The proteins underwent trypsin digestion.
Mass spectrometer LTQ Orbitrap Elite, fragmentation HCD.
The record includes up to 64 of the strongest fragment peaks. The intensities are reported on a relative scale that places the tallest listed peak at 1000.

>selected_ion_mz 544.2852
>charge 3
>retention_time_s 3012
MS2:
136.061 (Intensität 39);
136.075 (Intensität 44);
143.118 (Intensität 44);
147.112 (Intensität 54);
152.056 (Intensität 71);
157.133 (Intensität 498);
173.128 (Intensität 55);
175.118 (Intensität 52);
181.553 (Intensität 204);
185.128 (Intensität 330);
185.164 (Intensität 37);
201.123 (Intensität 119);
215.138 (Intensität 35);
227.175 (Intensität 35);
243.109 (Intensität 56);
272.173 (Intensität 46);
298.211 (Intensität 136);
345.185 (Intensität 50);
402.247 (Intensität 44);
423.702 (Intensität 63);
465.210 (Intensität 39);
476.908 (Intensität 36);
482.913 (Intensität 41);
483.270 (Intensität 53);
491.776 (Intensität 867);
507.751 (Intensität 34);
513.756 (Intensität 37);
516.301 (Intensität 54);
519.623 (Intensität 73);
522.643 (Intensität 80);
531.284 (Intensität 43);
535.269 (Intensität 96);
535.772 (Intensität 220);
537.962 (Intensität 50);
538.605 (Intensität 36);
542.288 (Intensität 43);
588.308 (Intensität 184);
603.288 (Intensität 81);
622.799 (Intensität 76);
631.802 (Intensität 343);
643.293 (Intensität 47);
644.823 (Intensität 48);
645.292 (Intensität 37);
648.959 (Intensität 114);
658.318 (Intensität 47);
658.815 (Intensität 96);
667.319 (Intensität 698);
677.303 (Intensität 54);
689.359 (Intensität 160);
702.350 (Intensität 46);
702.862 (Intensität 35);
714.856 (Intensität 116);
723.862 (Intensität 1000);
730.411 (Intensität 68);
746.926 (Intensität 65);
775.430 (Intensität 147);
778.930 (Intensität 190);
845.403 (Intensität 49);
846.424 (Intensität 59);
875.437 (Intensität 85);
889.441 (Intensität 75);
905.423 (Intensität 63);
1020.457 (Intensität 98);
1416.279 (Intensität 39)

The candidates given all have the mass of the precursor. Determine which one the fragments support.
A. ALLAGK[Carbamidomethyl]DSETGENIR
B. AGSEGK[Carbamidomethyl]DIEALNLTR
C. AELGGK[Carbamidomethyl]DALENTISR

A; ALLAGK[Carbamidomethyl]DSETGENIR. Matches among the b and y ions: 14 for A, 1 for B and 1 for C.

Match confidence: 85%
Peaks accounted for: 157.133 a2 | 175.118 y1 | 185.128 b2 | 227.175 internal-LL | 298.211 b3 | 345.185 y6++ | 402.247 y3 | 482.913 y13+++ | 513.756 b10-NH3++ | 531.284 y4 | 538.605 precursor-NH3+++ | 588.308 y5 | 603.288 y10++ | 622.799 y11-H2O++ | 631.802 y11++ | 658.318 y12-H2O++ | 658.815 y12-NH3++ | 667.319 y12++ | 689.359 y6 | 714.856 y13-H2O++ | 723.862 y13++ | 905.423 y8 | 1020.457 y9